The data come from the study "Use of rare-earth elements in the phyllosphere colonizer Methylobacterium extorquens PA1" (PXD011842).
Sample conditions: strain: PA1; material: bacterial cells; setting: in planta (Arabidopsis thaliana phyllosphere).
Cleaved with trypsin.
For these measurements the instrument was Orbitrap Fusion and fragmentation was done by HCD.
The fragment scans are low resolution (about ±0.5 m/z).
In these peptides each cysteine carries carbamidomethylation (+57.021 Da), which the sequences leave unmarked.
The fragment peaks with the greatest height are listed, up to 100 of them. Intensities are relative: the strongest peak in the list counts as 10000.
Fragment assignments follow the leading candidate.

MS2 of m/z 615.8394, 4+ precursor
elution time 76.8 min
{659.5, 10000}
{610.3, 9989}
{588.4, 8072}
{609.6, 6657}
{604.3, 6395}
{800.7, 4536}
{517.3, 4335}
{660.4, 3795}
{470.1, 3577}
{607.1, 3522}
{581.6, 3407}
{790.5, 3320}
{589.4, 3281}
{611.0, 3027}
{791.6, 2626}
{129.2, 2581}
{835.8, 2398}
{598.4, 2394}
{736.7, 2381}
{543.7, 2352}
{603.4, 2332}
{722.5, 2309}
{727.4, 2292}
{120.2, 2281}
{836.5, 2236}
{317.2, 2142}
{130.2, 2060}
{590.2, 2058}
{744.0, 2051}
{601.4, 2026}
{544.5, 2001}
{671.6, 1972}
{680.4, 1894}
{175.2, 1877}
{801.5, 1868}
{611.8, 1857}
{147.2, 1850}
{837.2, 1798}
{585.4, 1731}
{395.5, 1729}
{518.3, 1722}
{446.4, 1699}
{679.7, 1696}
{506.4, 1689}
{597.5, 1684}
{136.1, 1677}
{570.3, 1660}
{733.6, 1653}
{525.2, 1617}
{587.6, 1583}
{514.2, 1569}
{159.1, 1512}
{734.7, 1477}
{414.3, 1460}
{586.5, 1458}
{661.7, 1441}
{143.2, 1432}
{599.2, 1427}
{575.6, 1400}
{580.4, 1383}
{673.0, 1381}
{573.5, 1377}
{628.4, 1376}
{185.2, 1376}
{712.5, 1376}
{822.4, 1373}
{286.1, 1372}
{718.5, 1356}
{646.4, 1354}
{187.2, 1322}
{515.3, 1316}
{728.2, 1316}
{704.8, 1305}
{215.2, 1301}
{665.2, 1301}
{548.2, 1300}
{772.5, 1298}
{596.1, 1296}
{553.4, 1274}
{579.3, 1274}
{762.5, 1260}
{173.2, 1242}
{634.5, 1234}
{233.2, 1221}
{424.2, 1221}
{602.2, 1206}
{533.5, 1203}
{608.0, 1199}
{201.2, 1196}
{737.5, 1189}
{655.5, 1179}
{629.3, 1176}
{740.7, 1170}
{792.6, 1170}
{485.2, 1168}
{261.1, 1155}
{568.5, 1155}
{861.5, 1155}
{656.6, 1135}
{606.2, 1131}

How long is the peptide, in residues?
24 residues in total.

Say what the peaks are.
147.2: y1 +K, 317.2: y3 +GI, 446.4: y4 +E, 517.3: y5 +A, 588.4: y6 +A, 659.5: y7 +A, 790.5: y8 +M, 861.5: y9 +A, 143.2: b2 +AA, 506.4: b5 +LLH, 634.5: b6 +K, 733.6: b7 +V, 736.7: b13++, 800.7: b15++ +AG, 136.1: imm Y, 518.3: y5 M+1, 589.4: y6 M+1, 660.4: y7 M+1

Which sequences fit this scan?
1. AALLHKVPYYTTLAGAMAAAEGIK, very strong, 99%